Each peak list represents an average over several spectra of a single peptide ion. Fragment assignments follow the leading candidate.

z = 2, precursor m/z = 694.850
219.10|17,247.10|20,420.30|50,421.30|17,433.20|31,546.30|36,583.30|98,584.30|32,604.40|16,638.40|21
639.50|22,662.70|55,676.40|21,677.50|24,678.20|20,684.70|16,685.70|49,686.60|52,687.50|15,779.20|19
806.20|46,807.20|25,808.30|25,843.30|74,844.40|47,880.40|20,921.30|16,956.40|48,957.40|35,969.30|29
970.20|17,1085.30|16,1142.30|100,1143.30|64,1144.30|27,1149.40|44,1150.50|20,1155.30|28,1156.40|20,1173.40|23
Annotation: 420.30 -> y3 +WSK; 583.30 -> y4 +Y; 843.30 -> y6 +FI; 1142.30 -> y9 +AEV; 247.10 -> b2 +M[Oxidation]V; 546.30 -> b5 +AEV; 806.20 -> b7 +FI; 969.30 -> b8 +Y; 1155.30 -> b9 +W; 678.20 -> y5-H2O; 219.10 -> a2; 685.70 -> p-H2O++; 686.60 -> p-NH3++; 421.30 -> y3 M+1; 584.30 -> y4 M+1; 807.20 -> b7 M+1; 844.40 -> y6 M+1; 970.20 -> b8 M+1; 1143.30 -> y9 M+1; 1156.40 -> b9 M+1
Rank 1: M[Oxidation]VAEVFIYWSK (confidence 99%)
Formula: C67H97N13O17S; Monoisotopic mass: 1387.6846 Da; Backbone bonds with an ion: 5 of 10; From protein: Ryanodine receptor 2 (Ryr2, B0LPN4); Taxon: Rattus norvegicus; Residues whose order the peaks leave open: M1-V2, A3-V5, F6-I7, S10-K11

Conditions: The specimen is from Rattus norvegicus. Acquired with CID fragmentation. MS2 resolution: low (0.5 m/z tolerance).